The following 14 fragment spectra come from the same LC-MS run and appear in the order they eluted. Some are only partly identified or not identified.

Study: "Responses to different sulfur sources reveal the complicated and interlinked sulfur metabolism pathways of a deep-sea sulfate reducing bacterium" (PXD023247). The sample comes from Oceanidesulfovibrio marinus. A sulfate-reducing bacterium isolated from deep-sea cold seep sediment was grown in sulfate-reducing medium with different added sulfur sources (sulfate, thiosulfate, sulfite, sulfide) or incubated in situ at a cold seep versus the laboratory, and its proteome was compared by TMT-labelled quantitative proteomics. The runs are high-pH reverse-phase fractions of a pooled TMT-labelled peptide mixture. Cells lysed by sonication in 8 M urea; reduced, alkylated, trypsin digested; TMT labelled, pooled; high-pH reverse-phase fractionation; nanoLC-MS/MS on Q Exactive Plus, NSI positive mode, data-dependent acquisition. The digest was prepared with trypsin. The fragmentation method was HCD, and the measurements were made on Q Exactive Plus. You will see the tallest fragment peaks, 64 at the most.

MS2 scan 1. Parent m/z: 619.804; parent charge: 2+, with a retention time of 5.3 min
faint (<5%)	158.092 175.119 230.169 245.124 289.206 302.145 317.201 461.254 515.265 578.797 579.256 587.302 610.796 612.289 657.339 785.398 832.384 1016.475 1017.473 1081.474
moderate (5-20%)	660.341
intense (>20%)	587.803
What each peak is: y1-NH3 158.092 | y1 175.119 | whole tag 230.169 | y2-NH3 245.124 | a1 289.206 | y3-NH3 302.145 | b1 317.201 | b3-CH4SO 515.265 | b3 579.256 | parent-CH4SO²⁺ 587.803 | parent-H2O²⁺ 610.796 | b5-CH4SO 657.339 | y7 660.341 | b6-CH4SO 785.398 | b6-NH3 832.384
Possible sequences:
1. (tmt)-SM(ox)DAAQAGSR | medium, 70%
2. none of these | very low, 30%

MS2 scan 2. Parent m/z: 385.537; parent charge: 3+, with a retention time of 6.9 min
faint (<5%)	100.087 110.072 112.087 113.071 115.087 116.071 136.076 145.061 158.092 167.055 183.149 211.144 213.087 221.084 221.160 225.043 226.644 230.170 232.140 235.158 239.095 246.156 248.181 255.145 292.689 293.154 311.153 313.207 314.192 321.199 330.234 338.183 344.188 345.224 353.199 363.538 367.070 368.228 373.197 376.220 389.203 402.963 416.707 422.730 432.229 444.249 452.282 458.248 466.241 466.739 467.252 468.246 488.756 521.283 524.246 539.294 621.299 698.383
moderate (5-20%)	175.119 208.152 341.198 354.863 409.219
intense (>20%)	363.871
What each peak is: imm R-NH3 112.087 | imm Y 136.076 | y1-NH3 158.092 | y1 175.119 | whole tag 230.170 | y2 246.156 | y5²⁺ 311.153 | parent-CH4SO³⁺ 363.871 | b4²⁺ 373.197 | y6²⁺ 389.203 | y3 409.219 | y4 524.246 | y5 621.299
Possible sequences:
1. (tmt)-M(ox)RPDYAR via the M+1 peak | fairly high, 90%
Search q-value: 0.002

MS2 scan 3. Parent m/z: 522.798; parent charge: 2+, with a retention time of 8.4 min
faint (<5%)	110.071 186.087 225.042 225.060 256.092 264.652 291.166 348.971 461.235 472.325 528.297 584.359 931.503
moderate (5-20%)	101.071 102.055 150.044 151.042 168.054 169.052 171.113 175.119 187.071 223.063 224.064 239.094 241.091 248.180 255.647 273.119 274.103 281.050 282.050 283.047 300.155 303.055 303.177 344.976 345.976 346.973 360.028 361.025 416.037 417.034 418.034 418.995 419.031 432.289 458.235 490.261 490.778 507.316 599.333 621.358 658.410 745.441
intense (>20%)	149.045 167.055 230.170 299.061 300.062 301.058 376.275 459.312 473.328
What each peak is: imm Q 101.071 | imm E 102.055 | b2 171.113 | whole tag 230.170 | b3 300.155 | y1 376.275 | y2 473.328 | y3-NH3 584.359 | y4 658.410 | y5 745.441 | y7 931.503
Possible sequences:
1. IGESGQPK(tmt) | high, 99%
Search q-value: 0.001

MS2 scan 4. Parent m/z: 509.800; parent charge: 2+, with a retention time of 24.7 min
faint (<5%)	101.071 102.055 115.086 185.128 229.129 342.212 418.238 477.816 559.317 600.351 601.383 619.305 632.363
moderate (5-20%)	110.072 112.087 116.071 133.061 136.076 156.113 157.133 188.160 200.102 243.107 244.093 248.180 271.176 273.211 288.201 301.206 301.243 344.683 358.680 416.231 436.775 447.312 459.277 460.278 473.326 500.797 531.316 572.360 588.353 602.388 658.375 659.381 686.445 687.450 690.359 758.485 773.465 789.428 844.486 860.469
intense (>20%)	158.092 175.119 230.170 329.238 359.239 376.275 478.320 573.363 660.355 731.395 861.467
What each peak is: imm E 102.055 | imm R-NH3 112.087 | int(AI-CO) 157.133 | y1-NH3 158.092 | y1 175.119 | int(AI) 185.128 | whole tag 230.170 | y2-NH3 271.176 | y2 288.201 | a1 301.243 | b1 329.238 | y3-NH3 342.212 | y3 359.239 | b2 460.278 | parent-H2O²⁺ 500.797 | b3 531.316 | y5 559.317 | a4 632.363 | b4 660.355 | y6 690.359 | b5 731.395 | b6 844.486
Possible sequences:
1. (tmt)-VMAEAIR | high, 98%
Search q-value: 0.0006

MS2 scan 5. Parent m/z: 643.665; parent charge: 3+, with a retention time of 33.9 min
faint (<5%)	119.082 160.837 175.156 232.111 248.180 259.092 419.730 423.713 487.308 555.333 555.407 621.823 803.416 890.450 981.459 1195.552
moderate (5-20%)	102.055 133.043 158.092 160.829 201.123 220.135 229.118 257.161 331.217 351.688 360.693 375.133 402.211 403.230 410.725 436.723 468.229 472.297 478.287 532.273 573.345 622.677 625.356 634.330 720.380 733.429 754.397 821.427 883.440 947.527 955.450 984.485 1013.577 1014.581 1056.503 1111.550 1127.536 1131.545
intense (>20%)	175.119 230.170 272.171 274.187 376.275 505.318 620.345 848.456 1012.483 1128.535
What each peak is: imm E 102.055 | imm C(cam) 133.043 | whole tag 230.170 | int(C(cam)VD) 375.133 | y1 376.275 | b2 472.297 | y2-H2O 487.308 | y2 505.318 | b3-H2O 555.333 | b3 573.345 | y3 620.345 | b4 720.380 | y4 733.429 | b5-H2O 803.416 | b5 821.427 | y5 848.456 | y6 947.527 | b6 981.459 | b8 1195.552
Possible sequences:
1. (tmt)-LETM(ox)TC(cam)VDLDEK(tmt) via the M+1 peak | high, 99%
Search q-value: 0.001

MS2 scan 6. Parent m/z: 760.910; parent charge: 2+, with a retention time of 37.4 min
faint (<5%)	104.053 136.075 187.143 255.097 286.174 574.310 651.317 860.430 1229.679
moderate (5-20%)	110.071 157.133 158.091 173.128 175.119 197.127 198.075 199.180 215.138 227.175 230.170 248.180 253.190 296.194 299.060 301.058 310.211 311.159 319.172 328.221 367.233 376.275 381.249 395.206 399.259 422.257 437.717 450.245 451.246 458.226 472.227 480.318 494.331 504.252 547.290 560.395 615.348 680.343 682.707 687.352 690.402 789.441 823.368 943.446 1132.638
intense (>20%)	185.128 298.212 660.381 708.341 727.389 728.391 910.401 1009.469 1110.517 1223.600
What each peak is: a2 157.133 | y1-NH3 158.091 | y1 175.119 | b2 185.128 | int(IT-CO) 187.143 | int(IT-H2O) 197.127 | int(II-CO) 199.180 | int(IT) 215.138 | int(II) 227.175 | b3 298.212 | int(IIT-H2O) 310.211 | y3 319.172 | int(IIT) 328.221 | int(AIIT) 399.259 | b5-H2O 494.331 | y5 504.252 | y6 651.317 | y7 708.341 | y8 823.368 | y9 910.401 | y10 1009.469 | y11 1110.517 | y12 1223.600
Possible sequences:
1. IAIITVSDGFGQSGR | high, 99%
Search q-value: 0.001

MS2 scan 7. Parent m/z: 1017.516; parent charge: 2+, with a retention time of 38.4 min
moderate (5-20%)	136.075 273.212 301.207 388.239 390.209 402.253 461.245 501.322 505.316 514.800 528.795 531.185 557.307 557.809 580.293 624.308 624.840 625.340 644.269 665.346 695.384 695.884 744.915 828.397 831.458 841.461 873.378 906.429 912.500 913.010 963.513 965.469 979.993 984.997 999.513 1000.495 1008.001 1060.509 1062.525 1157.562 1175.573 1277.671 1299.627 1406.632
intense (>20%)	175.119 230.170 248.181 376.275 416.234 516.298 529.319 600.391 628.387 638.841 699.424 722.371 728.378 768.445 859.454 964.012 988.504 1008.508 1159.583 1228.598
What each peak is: whole tag 230.170 | a1 273.212 | b1 301.207 | y1 376.275 | a2 388.239 | b2 416.234 | a3 501.322 | y2 505.316 | b3 529.319 | a4 600.391 | b4 628.387 | y3 665.346 | b5 699.424 | y4 722.371 | a6 831.458 | b6 859.454 | y6 965.469 | parent-H2O²⁺ 1008.508 | y7-H2O 1060.509 | y8-H2O 1157.562 | y8 1175.573 | y10 1406.632
Possible sequences:
1. (tmt)-ADLVAC(cam)PP(ox)GWGC(cam)EK(tmt) | low, 55%
2. (tmt)-ADLVAC(cam)P(ox)PGWGC(cam)EK(tmt) | very low, 25%
3. (tmt)-ADLVAC(cam)PPGW(ox)GC(cam)EK(tmt) | very low, 10%
Positional isomers that this scan does not fully resolve.

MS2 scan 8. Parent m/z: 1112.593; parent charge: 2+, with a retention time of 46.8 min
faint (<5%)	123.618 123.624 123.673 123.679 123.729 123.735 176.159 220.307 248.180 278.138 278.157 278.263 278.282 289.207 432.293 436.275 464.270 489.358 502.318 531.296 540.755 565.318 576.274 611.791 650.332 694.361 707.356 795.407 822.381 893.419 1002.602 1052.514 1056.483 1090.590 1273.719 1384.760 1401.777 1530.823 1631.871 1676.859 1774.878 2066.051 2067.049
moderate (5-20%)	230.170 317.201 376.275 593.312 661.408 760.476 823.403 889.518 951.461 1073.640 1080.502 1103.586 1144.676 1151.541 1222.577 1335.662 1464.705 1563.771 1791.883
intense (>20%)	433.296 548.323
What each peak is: whole tag 230.170 | a1 289.207 | b1 317.201 | y1 376.275 | y2 433.296 | a2 436.275 | b2 464.270 | y3-NH3 531.296 | y3 548.323 | a3 565.318 | b3 593.312 | y4 661.408 | b4 694.361 | y5 760.476 | a5 795.407 | b5 823.403 | y6 889.518 | b6 951.461 | y7 1002.602 | a7 1052.514 | y8 1073.640 | b7 1080.502 | parent-H2O²⁺ 1103.586 | y9 1144.676 | b8 1151.541 | b9 1222.577 | y10 1273.719 | b10 1335.662 | y11-NH3 1384.760 | y11 1401.777 | b11 1464.705 | y12 1530.823 | b12 1563.771 | y13 1631.871 | b13 1676.859 | b14 1791.883
Possible sequences:
1. (tmt)-SFETEQEAALEVLN(deam)GK(tmt) | high, 99%
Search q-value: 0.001

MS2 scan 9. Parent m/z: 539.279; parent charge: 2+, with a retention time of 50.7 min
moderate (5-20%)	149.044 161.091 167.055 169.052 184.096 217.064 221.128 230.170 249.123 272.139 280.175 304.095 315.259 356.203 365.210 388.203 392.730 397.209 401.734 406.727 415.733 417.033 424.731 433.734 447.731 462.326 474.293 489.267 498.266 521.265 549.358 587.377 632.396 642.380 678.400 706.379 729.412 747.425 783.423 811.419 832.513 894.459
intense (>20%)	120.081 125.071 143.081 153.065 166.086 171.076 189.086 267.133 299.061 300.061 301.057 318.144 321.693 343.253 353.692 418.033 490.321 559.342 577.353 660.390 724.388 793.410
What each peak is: imm F 120.081 | int(ST-CO) 161.091 | y1 166.086 | int(ST-H2O) 171.076 | int(ST) 189.086 | whole tag 230.170 | y2-H2O 249.123 | y2 267.133 | a1 315.259 | b1 343.253 | a2 462.326 | b2 490.321 | a3 549.358 | b3-H2O 559.342 | b3 577.353 | b4-CH4SO 660.390 | b4-H2O 706.379 | b4 724.388 | b5-CH4SO 747.425 | a5 783.423 | b5-H2O 793.410 | b5 811.419 | b6-H2O 894.459
Possible sequences:
1. (tmt)-IFSM(ox)STF | high, 99%
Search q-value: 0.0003

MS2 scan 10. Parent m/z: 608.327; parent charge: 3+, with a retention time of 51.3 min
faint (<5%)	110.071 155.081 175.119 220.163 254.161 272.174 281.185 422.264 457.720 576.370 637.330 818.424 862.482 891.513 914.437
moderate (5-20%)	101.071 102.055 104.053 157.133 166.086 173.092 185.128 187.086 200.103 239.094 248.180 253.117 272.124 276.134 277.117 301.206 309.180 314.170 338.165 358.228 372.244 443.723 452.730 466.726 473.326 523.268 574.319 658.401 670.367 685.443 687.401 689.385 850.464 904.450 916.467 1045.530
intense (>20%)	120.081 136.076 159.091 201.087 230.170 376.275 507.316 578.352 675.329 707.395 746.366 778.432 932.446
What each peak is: imm Q 101.071 | imm E 102.055 | imm M 104.053 | int(IA-CO) 157.133 | imm W 159.091 | int(AE-CO) 173.092 | int(IA) 185.128 | int(AE) 201.087 | whole tag 230.170 | y2²⁺ 254.161 | int(AEA) 272.124 | int(IAE) 314.170 | b1 358.228 | y1 376.275 | y2 507.316 | y3 578.352 | b3 675.329 | y4-H2O 689.385 | y4 707.395 | b4 746.366 | y5 778.432 | y6 891.513 | a5 904.450 | b5-H2O 914.437 | b5 932.446 | b6 1045.530
Possible sequences:
1. (tmt)-QW(ox)DAWIAEAMK(tmt) | medium, 75%
2. none of these | very low, 25%

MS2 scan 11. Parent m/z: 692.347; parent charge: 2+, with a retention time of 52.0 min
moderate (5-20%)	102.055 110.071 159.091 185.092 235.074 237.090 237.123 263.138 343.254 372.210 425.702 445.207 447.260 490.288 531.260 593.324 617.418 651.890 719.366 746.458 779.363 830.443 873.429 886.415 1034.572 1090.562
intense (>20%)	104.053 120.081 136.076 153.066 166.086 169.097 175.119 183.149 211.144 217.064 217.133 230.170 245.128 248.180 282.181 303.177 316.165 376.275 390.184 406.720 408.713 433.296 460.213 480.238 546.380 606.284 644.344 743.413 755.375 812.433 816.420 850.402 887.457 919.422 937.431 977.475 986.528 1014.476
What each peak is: imm E 102.055 | imm M 104.053 | imm F 120.081 | y1 166.086 | whole tag 230.170 | y2 237.123 | b1 343.254 | y4 447.260 | b2 490.288 | b4 779.363 | b5 850.402 | b6-CH4SO 873.429 | b6-H2O 919.422 | b6 937.431
Possible sequences:
1. (tmt)-LM(ox)C(cam)EASPLAF | fairly high, 90%
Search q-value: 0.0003

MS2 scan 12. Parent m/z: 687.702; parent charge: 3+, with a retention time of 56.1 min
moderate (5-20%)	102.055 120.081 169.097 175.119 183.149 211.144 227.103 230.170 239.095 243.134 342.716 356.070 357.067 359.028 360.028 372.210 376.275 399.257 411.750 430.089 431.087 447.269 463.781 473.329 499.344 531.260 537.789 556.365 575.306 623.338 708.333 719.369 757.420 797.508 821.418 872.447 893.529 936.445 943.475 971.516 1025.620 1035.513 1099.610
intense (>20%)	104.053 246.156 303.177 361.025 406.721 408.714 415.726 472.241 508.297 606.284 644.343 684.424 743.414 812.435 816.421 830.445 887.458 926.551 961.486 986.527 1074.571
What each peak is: imm E 102.055 | imm M 104.053 | int(AP) 169.097 | y1 175.119 | int(PL-CO) 183.149 | int(PL) 211.144 | whole tag 230.170 | y2 303.177 | y7²⁺ 408.714 | b3 531.260 | y5 606.284 | b4 644.343 | y6 719.369 | b5 743.414 | b6-H2O 812.435 | y7 816.421 | b6 830.445 | y8 887.458 | b7-H2O 943.475 | b7 961.486 | y9 986.527 | b8 1074.571 | y10 1099.610
Possible sequences:
1. (tmt)-DEGIVSMLVAPLSTDQR via the M+1 peak | high, 99%
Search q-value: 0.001

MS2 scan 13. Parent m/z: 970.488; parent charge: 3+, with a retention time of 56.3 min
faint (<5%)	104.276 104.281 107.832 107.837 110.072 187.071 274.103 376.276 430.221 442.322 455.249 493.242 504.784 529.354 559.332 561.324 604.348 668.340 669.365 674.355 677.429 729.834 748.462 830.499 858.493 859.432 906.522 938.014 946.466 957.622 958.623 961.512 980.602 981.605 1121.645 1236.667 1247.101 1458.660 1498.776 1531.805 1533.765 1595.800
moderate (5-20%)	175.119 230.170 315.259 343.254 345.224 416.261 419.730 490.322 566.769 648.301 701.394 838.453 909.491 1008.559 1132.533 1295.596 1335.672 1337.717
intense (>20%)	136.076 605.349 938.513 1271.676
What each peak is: imm H 110.072 | imm Y 136.076 | y1 175.119 | whole tag 230.170 | int(SGE) 274.103 | a1 315.259 | b1 343.254 | y3 345.224 | y4 416.261 | y8²⁺ 419.730 | y9²⁺ 455.249 | y10²⁺ 504.784 | b3 559.332 | y11²⁺ 561.324 | y13²⁺ 669.365 | b4 674.355 | y7 701.394 | y8 838.453 | b6 859.432 | y9 909.491 | b7 946.466 | y10 1008.559 | y11 1121.645 | b9 1132.533 | y12 1236.667 | b21²⁺ 1247.101 | b10 1295.596 | y13 1337.717 | b11 1458.660
Possible sequences:
1. (tmt)-LTDDNASGEYYITDLVAHGLDAGLR via the M+1 peak | high, 99%
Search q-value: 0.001

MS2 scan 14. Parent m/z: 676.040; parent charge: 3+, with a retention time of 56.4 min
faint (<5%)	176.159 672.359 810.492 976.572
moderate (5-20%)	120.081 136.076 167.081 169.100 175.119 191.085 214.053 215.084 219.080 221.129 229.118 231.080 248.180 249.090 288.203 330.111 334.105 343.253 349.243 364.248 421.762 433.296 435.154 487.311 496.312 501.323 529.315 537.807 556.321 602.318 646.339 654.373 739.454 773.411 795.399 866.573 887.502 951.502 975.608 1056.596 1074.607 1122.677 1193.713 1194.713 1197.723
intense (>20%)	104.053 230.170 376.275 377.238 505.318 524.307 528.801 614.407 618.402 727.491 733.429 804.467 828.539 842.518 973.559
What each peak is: imm M 104.053 | int(M(ox)A-CO) 191.085 | int(M(ox)A) 219.080 | int(LD) 229.118 | whole tag 230.170 | int(TM(ox)-H2O) 231.080 | int(TM(ox)) 249.090 | int(M(ox)AD) 334.105 | b1 343.253 | y1 376.275 | int(TM(ox)AD) 435.154 | y2-H2O 487.311 | b3 501.323 | y2 505.318 | b4 614.407 | y3 618.402 | parent-CH4SO³⁺ 654.373 | b5 727.491 | y4 733.429 | y5 804.467 | b6 842.518 | y6-CH4SO 887.502 | y6 951.502 | b7 973.559 | b8-H2O 1056.596 | b8 1074.607
Possible sequences:
1. (tmt)-IGTLLDMTM(ox)ADLEK(tmt) via the M+1 peak | high, 99%
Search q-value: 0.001